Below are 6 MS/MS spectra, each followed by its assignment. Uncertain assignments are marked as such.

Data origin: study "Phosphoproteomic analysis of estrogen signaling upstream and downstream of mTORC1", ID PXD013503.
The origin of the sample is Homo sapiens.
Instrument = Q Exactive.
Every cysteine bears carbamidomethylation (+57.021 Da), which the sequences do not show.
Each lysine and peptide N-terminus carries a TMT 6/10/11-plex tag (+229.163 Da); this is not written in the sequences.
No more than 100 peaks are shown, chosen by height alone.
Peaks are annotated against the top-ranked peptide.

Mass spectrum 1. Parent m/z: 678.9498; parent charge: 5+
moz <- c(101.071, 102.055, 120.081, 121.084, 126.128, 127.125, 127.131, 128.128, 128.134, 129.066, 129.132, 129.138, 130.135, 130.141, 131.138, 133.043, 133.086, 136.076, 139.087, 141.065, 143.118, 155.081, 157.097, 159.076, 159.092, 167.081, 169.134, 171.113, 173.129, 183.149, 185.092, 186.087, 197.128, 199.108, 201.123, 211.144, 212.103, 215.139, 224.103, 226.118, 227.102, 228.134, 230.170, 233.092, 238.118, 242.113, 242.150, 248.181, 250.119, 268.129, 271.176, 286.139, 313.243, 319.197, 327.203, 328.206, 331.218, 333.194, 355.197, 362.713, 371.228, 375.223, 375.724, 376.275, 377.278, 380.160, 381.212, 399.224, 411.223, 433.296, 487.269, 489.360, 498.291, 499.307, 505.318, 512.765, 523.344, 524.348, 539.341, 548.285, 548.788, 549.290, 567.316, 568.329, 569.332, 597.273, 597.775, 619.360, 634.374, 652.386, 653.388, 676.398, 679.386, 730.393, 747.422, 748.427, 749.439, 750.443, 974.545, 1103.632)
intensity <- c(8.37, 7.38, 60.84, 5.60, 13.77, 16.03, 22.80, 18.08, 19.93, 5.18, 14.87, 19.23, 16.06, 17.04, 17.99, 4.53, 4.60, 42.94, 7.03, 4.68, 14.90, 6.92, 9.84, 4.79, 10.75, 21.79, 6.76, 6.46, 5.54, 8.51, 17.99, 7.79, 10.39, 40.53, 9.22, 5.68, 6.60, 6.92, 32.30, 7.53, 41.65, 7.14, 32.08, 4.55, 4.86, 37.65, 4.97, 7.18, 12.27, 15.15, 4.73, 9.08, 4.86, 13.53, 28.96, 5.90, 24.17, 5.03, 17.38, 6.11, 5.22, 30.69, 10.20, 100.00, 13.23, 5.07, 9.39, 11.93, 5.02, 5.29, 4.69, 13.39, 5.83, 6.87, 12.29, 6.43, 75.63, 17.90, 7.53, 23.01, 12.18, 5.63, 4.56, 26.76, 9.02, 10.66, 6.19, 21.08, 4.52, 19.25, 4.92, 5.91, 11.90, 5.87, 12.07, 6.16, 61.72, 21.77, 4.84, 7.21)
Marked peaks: -
Call: no peptide assigned

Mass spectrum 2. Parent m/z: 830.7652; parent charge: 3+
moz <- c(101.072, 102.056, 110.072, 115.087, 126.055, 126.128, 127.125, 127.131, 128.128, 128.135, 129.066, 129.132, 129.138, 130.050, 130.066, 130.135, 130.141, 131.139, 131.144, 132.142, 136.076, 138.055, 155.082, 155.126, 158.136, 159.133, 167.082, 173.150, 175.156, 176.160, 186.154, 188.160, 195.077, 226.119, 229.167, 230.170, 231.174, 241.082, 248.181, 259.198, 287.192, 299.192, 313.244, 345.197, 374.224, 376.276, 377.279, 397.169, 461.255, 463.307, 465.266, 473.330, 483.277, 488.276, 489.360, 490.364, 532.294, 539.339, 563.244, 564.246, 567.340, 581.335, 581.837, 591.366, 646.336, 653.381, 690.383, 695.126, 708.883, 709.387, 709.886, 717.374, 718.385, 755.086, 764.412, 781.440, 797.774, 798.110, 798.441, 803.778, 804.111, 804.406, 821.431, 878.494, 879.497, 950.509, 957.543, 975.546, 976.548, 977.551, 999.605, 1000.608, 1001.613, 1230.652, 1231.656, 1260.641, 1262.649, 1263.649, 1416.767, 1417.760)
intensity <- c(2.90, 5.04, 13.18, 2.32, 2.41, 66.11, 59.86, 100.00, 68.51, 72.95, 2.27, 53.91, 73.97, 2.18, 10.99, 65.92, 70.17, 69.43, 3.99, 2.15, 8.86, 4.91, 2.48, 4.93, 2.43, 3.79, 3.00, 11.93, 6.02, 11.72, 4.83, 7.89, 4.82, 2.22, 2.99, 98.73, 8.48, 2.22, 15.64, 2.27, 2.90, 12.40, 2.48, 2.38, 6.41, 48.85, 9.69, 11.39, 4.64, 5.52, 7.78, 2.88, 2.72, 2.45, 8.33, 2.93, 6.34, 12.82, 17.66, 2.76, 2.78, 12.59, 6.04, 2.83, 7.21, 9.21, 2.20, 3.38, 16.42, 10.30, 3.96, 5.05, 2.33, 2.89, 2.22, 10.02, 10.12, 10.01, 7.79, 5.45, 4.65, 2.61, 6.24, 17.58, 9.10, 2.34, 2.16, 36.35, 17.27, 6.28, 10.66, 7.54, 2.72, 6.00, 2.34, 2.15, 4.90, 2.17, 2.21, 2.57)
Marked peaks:
* 376.276 = y1
* 539.339 = y2
* 653.381 = y3
* 781.440 = y4
* 878.494 = y5
* 975.546 = y6
* 488.276 = y6^2+
* 287.192 = b1
* 374.224 = b2
* 461.255 = b3
* 532.294 = b4
* 646.336 = b5
* 717.374 = b6
* 804.406 = b7
* 581.335 = b8^2+
* 764.412 = y4-17
* 1230.652 = y8-98
* 1416.767 = b10-98
* 708.883 = b10-98^2+
* 259.198 = a1
* 797.774 = prec-98^3+
* 226.119 = PQ internal
* 101.072 = Imm-Q
* 136.076 = Imm-Y
* 230.170 = intact tag
* 126.128 = tag reporter
* 127.125 = tag reporter
* 127.131 = tag reporter
* 128.128 = tag reporter
* 128.135 = tag reporter
* 129.132 = tag reporter
* 129.138 = tag reporter
* 130.135 = tag reporter
* 130.141 = tag reporter
* 131.139 = tag reporter
* 131.144 = tag reporter
* 132.142 = tag reporter 13C
* 231.174 = intact tag 13C
* 377.279 = y1 13C
* 581.837 = b8^2+ 13C
* 709.387 = b10-98^2+ 13C
* 709.886 = b10-98^2+ 13C2
* 718.385 = b6 13C
* 798.110 = prec-98^3+ 13C
* 798.441 = prec-98^3+ 13C2
* 879.497 = y5 13C
* 976.548 = y6 13C
* 977.551 = y6 13C2
* 1231.656 = y8-98 13C
* 1417.760 = b10-98 13C
Call: GSSANASKWS(+79.97)PPQNYK as its M+1 isotope (prob. 99%)
Residues whose order the peaks leave open: W9-S10

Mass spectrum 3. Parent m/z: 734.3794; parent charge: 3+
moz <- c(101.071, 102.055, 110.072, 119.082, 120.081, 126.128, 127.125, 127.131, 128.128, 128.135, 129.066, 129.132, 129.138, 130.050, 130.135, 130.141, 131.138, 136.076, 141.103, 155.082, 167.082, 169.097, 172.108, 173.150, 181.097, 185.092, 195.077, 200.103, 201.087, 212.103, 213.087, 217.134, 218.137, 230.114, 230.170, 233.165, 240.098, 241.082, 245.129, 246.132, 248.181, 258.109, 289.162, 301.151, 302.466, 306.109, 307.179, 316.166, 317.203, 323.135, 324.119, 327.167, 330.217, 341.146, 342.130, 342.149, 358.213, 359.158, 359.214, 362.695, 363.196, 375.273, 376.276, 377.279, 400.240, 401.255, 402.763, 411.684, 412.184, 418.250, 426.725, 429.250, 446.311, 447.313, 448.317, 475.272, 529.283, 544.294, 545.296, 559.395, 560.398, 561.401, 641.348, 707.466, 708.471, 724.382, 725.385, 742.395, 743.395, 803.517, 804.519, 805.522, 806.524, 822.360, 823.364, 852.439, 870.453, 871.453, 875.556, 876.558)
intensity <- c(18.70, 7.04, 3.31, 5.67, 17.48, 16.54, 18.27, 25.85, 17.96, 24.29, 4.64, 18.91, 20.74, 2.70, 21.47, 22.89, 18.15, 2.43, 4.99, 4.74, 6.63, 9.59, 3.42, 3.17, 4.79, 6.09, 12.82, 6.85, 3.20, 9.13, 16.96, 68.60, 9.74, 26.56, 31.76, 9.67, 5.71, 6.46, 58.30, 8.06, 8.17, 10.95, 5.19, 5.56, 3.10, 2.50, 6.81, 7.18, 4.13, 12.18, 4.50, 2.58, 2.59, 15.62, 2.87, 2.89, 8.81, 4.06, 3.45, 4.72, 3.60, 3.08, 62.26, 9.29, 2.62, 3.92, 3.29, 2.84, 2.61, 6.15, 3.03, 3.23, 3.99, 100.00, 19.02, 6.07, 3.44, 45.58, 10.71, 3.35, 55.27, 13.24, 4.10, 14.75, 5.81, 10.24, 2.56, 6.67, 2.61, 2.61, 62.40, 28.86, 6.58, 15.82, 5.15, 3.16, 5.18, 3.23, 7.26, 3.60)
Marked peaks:
* 376.276 = y1
* 447.313 = y2
* 560.398 = y3
* 707.466 = y4
* 804.519 = y5
* 402.763 = y5^2+
* 875.556 = y6
* 317.203 = b1
* 418.250 = b2
* 475.272 = b3
* 400.240 = b2-18
* 544.294 = b4-98
* 641.348 = b5-98
* 742.395 = b6-98
* 822.360 = b6-18
* 870.453 = b7-98
* 141.103 = AP-28 internal
* 169.097 = AP internal
* 172.108 = QA-28 internal
* 200.103 = QA internal
* 212.103 = TQ-18 internal
* 217.134 = PF-28 internal
* 230.114 = TQ internal
* 240.098 = QE-18 internal
* 245.129 = PF internal
* 258.109 = QE internal
* 301.151 = TQA internal
* 316.166 = APF internal
* 327.167 = PTQ internal
* 341.146 = TQE-18 internal
* 358.213 = PFI internal
* 359.158 = TQE internal
* 429.250 = APFI internal
* 101.071 = Imm-Q
* 102.055 = Imm-E
* 120.081 = Imm-F
* 230.170 = intact tag
* 126.128 = tag reporter
* 127.125 = tag reporter
* 127.131 = tag reporter
* 128.128 = tag reporter
* 128.135 = tag reporter
* 129.132 = tag reporter
* 129.138 = tag reporter
* 130.135 = tag reporter
* 130.141 = tag reporter
* 131.138 = tag reporter
* 218.137 = PF-28 internal 13C
* 246.132 = PF internal 13C
* 342.149 = TQE-18 internal 13C
* 359.214 = PFI internal 13C
* 377.279 = y1 13C
* 448.317 = y2 13C
* 545.296 = b4-98 13C
* 561.401 = y3 13C
* 708.471 = y4 13C
* 743.395 = b6-98 13C
* 805.522 = y5 13C
* 806.524 = y5 13C2
* 823.364 = b6-18 13C
* 871.453 = b7-98 13C
* 876.558 = y6 13C
Call: STGS(+79.97)PTQETQAPFIAK (prob. 95%)
Precursor error: -0.9 ppm
Residues whose order the peaks leave open: S4-Q10

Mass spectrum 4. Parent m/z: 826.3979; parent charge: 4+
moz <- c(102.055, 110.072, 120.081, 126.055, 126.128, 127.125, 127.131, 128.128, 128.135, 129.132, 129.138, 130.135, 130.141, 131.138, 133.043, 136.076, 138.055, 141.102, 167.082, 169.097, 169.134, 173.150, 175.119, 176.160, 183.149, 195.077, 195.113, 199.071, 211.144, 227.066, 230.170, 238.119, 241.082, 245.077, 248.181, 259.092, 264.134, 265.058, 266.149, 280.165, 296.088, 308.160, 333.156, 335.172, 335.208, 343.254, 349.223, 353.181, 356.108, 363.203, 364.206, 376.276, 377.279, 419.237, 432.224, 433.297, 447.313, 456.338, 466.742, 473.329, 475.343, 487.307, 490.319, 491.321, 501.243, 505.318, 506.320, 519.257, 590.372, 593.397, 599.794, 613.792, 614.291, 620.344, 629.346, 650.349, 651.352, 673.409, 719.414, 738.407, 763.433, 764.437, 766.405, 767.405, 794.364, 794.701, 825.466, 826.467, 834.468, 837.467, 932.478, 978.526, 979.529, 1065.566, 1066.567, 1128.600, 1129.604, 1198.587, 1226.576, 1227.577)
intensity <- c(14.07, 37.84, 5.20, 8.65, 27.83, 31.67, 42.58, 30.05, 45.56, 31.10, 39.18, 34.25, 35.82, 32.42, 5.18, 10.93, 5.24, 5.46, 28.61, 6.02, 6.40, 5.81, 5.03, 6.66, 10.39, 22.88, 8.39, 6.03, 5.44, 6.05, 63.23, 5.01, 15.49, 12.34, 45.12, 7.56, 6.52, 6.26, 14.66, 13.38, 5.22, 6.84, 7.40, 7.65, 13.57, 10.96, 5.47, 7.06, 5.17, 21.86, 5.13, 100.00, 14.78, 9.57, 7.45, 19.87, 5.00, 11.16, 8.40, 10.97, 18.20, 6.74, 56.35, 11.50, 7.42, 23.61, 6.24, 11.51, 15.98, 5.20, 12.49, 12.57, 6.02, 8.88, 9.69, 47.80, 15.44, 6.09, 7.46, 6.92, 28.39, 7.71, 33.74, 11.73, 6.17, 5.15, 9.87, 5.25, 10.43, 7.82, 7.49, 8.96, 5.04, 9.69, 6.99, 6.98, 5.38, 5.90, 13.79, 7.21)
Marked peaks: -
Call: unknown

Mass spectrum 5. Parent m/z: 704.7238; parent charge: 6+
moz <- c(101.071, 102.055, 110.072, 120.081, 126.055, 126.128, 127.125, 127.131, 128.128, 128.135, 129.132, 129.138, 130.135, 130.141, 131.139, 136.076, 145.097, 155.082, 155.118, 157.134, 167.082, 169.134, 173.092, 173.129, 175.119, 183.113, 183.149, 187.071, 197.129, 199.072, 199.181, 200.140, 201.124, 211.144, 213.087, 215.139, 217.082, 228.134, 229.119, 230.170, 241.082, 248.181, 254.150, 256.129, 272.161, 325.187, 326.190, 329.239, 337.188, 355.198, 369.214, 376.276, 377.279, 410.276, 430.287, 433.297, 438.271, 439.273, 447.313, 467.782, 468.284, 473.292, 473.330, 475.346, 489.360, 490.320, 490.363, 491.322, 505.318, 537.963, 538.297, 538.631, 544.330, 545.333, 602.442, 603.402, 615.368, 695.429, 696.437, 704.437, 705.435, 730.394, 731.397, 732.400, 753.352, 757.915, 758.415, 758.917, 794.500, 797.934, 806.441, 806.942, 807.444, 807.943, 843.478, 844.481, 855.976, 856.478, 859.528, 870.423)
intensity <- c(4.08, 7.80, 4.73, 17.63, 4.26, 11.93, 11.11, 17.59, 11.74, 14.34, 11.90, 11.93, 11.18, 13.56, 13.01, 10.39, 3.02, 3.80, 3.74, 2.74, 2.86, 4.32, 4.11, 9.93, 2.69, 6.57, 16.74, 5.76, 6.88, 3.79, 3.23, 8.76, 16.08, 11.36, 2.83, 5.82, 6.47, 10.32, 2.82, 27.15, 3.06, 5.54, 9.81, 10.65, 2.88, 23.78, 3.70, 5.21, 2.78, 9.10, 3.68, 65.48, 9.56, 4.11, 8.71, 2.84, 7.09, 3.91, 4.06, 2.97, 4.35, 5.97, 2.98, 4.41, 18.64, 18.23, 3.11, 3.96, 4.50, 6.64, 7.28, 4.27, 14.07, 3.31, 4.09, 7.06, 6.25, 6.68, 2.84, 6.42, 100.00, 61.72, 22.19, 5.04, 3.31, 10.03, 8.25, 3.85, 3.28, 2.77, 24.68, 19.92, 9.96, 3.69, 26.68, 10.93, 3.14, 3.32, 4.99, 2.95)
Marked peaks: -
Call: no reliable match

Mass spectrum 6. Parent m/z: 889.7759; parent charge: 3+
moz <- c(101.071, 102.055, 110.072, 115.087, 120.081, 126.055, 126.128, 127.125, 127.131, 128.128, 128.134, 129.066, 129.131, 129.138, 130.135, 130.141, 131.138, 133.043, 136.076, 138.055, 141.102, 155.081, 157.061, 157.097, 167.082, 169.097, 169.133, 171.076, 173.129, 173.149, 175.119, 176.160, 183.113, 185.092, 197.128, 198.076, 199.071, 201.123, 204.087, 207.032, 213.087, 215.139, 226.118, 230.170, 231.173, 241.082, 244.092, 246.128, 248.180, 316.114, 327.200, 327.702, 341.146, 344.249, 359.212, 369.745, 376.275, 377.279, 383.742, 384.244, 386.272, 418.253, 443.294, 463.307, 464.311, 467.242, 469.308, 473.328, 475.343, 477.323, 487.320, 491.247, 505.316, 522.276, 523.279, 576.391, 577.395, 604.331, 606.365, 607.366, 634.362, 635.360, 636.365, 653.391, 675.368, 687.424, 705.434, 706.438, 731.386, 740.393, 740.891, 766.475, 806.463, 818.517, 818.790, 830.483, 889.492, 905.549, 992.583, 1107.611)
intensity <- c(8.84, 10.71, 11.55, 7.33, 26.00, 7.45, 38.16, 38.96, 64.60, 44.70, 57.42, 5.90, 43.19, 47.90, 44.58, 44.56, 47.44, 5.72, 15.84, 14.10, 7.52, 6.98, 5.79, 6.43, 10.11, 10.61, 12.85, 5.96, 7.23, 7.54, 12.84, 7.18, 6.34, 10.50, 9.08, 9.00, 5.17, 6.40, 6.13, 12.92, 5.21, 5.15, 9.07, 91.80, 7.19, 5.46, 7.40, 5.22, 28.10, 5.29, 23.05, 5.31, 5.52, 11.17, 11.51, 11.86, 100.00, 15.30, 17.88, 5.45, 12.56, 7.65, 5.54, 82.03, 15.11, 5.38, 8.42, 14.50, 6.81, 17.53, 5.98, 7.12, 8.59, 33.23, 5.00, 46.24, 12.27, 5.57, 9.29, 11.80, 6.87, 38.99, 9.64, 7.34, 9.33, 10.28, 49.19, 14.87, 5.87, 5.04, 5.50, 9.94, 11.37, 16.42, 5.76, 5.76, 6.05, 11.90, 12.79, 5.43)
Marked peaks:
* 376.275 = y1
* 463.307 = y2
* 576.391 = y3
* 705.434 = y4
* 818.517 = y5
* 905.549 = y6
* 992.583 = y7
* 1107.611 = y8
* 386.272 = b1
* 487.320 = b2
* 687.424 = y4-18
* 469.308 = b2-18
* 653.391 = b4-98
* 327.200 = b4-98^2+
* 766.475 = b5-98
* 383.742 = b5-98^2+
* 467.242 = b6-98^2+
* 101.071 = Imm-Q
* 102.055 = Imm-E
* 230.170 = intact tag
* 126.128 = tag reporter
* 127.125 = tag reporter
* 127.131 = tag reporter
* 128.128 = tag reporter
* 128.134 = tag reporter
* 129.131 = tag reporter
* 129.138 = tag reporter
* 130.135 = tag reporter
* 130.141 = tag reporter
* 131.138 = tag reporter
* 231.173 = intact tag 13C
* 327.702 = b4-98^2+ 13C
* 377.279 = y1 13C
* 384.244 = b5-98^2+ 13C
* 464.311 = y2 13C
* 577.395 = y3 13C
* 706.438 = y4 13C
Call: RTPS(+79.97)LS(+79.97)SLNSQDSSIEISK (prob. 70%); or RT(+79.97)PSLS(+79.97)SLNSQDSSIEISK (prob. 10%); or RTPS(+79.97)LSS(+79.97)LNSQDSSIEISK (prob. 10%); or RTPS(+79.97)LSSLNS(+79.97)QDSSIEISK (prob. 5%)
Localization is not certain.